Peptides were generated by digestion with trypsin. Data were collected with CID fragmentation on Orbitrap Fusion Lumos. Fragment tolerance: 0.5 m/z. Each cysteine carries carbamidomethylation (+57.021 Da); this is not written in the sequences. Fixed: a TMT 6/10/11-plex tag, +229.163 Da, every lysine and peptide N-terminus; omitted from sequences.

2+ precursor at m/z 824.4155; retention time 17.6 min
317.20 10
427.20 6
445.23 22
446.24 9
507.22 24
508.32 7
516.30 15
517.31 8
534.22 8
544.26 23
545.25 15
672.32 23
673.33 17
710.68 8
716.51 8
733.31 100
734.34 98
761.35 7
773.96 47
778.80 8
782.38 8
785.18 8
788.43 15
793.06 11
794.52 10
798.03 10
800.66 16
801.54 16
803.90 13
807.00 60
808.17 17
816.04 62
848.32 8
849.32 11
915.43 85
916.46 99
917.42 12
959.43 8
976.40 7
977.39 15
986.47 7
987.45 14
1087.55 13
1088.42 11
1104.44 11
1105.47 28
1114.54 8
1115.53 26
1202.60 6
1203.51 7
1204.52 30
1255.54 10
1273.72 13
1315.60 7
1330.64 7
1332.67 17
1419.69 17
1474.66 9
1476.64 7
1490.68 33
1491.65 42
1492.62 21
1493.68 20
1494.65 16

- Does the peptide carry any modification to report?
  No modifications to list.

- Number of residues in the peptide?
  Number of residues: 14.

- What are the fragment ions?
  317.20  b1
427.20  b2-H2O
445.23  b2
516.30  a3
534.22  y6
544.26  b3
672.32  b4
733.31  y8
782.38  b5-H2O
848.32  y9
915.43  b6
976.40  y10
986.47  b7
1104.44  y11
1114.54  b8
1203.51  y12
1255.54  b10-NH3

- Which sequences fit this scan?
  SQVQQDAQSAGGSR
Est. probability: 99%

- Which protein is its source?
  Latent-transforming growth factor beta-binding protein 1 (Ltbp1, Q8CG19), residues 135 to 148.

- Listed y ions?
  y6, y8, y9, y10, y11 and y12.

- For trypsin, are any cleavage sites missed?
  No site was missed.